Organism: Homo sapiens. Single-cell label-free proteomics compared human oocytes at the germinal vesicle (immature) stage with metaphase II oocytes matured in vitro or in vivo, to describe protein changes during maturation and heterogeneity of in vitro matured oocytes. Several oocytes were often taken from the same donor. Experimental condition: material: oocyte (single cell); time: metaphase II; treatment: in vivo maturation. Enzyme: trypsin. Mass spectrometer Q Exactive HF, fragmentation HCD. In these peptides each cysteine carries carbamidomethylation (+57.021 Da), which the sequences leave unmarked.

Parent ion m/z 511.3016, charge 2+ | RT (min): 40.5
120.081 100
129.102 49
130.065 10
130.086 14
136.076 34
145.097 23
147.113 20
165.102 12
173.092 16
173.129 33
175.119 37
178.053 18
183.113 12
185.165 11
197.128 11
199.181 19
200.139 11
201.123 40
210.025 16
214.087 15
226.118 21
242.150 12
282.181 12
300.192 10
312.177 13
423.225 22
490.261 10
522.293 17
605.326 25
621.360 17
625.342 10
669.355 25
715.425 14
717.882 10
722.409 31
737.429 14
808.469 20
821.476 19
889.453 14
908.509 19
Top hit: LSVTVVFEK (very high)
Calculated mass: 1020.5855 Da
Error: +3.0 ppm
Bond coverage: 7 of 8
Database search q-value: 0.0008
Precursor neutral mass: 1020.589 Da
Order not shown by the fragments: F7-E8
Peak identities: 120.081 immonium F; 129.102 y1-H2O; 201.123 b2; 173.129 a2; 722.409 y6; 423.225 y3; 147.113 y1; 821.476 y7; 908.509 y8; 621.360 y5; 522.293 y4; 130.086 y1-NH3; 183.113 b2-H2O; 282.181 b3-H2O; 300.192 b3